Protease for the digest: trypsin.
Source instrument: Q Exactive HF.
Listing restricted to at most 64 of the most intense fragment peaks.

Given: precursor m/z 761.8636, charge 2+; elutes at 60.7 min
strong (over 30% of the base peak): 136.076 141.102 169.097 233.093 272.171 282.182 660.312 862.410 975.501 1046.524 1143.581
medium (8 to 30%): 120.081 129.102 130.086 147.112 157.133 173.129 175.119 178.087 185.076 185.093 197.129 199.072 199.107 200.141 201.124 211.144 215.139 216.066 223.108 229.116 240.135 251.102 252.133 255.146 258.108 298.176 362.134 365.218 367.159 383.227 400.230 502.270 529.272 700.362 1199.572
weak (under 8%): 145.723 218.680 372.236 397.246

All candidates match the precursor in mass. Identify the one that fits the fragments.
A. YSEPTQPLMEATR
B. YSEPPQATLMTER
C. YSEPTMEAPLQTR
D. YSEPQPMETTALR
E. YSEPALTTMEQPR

Option E: YSEPALTTMEQPR. Matching the b and y ions to the spectrum gives 4 for A, 4 for B, 4 for C, 4 for D and 9 for E.

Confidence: very high
Annotated peaks:
y7+ 862.41
int. PA 169.10
Y immonium 136.08
y10+ 1143.58
b2-H2O+ 233.09
int. PA-CO 141.10
y9+ 1046.52
int. PAL 282.18
y5+ 660.31
y2+ 272.17
y1+ 175.12
y3+ 400.23
b3-H2O+ 362.13
a2+ 223.11
y2-NH3+ 255.15
y4+ 529.27
b2+ 251.10
int. EQ 258.11
int. LT-H2O 197.13
int. PALT 383.23
int. LT 215.14